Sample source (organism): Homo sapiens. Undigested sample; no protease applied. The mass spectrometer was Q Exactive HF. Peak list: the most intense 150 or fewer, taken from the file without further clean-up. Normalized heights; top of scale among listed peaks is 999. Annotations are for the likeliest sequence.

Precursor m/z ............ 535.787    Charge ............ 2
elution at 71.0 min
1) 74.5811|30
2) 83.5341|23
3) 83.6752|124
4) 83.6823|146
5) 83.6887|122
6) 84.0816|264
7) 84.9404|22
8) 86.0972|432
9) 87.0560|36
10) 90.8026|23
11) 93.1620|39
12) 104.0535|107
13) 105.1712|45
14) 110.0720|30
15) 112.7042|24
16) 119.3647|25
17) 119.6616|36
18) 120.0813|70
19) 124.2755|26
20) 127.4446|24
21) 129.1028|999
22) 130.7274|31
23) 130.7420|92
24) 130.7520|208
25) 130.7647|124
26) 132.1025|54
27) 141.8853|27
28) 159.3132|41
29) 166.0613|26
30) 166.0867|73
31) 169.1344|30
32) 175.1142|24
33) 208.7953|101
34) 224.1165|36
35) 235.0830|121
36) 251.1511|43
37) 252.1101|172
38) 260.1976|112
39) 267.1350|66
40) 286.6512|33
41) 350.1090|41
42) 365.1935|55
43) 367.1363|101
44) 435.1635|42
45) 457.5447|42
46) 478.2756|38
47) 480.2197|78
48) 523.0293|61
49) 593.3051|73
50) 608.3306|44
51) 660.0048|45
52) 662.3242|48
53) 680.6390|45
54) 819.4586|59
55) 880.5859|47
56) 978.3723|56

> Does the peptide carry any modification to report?
None to report.

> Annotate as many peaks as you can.
132.10  y1 +L
260.20  y2 +K
478.28  y4 +SM
819.46  y7 +DII
252.11  b2 +NH
367.14  b3 +D
480.22  b4 +I
593.31  b5 +I
235.08  b2-NH3
350.11  b3-NH3
662.32  b6-H2O
87.06  a1
224.12  a2
84.08  imm. K-NH3
86.10  imm. L/I
104.05  imm. M
110.07  imm. H

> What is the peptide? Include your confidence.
{"NHDIISMKL": "99%"}